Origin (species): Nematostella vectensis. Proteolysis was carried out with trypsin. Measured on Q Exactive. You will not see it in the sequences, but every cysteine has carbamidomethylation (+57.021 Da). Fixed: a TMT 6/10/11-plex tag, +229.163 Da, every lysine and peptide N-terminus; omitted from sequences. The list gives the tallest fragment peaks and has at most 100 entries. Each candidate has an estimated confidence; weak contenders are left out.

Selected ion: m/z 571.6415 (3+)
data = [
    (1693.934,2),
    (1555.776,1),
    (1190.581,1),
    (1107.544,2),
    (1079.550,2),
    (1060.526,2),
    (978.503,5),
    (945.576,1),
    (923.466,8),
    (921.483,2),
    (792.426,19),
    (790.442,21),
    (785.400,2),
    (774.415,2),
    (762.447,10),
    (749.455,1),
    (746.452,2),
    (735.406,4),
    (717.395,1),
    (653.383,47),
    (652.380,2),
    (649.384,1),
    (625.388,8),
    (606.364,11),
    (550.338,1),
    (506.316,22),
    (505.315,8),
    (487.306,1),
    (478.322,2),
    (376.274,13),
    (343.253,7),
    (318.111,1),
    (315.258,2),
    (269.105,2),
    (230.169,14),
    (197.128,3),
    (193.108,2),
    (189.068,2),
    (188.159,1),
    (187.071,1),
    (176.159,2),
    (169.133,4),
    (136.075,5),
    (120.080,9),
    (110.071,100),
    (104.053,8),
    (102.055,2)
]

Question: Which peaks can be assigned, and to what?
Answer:
376.274 → y1 +K
505.315 → y2 +E
606.364 → y3 +T
735.406 → y4 +E
792.426 → y5 +G
923.466 → y6 +M
1060.526 → y7 +H
343.253 → b1 +L
506.316 → b2 +Y
653.383 → b3 +F
790.442 → b4 +H
921.483 → b5 +M
978.503 → b6 +G
1107.544 → b7 +E
487.306 → y2-H2O
717.395 → y4-H2O
774.415 → y5-H2O
1190.581 → b8-H2O
315.258 → a1
478.322 → a2
625.388 → a3
762.447 → a4
1079.550 → a7
187.071 → int GE
189.068 → int MG
269.105 → int HM
318.111 → int MGE
102.055 → imm E
104.053 → imm M
110.071 → imm H
120.080 → imm F
136.075 → imm Y
230.169 → tag ion

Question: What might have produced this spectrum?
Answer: {"LYFHMGETEK": "confident, 99%"}

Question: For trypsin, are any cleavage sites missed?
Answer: None present.

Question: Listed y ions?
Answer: y1, y2, y3, y4, y5, y6 and y7.